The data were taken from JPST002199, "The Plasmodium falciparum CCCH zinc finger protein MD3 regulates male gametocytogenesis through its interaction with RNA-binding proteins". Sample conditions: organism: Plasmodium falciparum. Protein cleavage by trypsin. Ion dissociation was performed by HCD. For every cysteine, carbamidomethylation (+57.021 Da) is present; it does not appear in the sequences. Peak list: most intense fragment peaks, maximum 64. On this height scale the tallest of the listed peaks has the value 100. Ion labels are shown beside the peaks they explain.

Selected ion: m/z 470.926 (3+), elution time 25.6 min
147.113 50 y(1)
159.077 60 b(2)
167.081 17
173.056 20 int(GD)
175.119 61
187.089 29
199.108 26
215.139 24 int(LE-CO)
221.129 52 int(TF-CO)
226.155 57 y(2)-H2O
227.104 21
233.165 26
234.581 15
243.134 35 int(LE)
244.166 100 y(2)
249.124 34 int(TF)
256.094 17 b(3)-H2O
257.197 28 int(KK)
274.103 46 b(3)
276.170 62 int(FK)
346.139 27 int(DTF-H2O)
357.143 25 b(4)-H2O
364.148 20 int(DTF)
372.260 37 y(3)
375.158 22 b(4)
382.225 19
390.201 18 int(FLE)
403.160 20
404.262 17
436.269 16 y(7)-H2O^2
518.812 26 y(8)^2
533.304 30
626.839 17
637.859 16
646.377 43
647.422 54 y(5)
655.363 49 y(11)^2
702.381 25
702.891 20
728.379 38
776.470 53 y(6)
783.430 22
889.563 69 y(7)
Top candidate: TGDTFLEFKKPK [99%]
Modified residues: none
Chemical formula: C66H103N15O19
Monoisotopic mass: 1409.7555 Da
Backbone bonds with an ion: 10 of 11
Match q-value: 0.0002
Stretches of unproven order: F8-K9